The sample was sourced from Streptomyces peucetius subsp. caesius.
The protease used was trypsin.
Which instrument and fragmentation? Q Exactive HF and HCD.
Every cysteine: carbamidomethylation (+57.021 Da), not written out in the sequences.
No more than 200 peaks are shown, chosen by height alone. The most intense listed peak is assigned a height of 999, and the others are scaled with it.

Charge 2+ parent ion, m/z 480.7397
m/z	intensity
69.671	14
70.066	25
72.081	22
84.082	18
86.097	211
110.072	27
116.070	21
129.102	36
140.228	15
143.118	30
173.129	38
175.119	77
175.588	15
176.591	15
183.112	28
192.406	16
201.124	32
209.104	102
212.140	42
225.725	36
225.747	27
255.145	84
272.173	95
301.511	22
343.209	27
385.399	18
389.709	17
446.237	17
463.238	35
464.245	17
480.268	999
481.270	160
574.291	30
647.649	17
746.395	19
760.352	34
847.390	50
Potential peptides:
1. ISADQAAER, probability 0.90
Modifications: none
Calculated mass: 959.4672 Da
Backbone bonds with an ion: 5 of 8
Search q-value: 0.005
Precursor neutral mass: 959.465 Da
Order not fixed by the main ion series: A3-D4, A6-E8
Interpreted peaks:
| m/z | ion |
|---|---|
| 86.097 | imm. L/I |
| 173.129 | a2 |
| 175.119 | y1 |
| 183.112 | b2-H2O |
| 201.124 | b2 |
| 446.237 | y4 |
| 574.291 | y5 |
| 760.352 | y7 |
| 847.390 | y8 |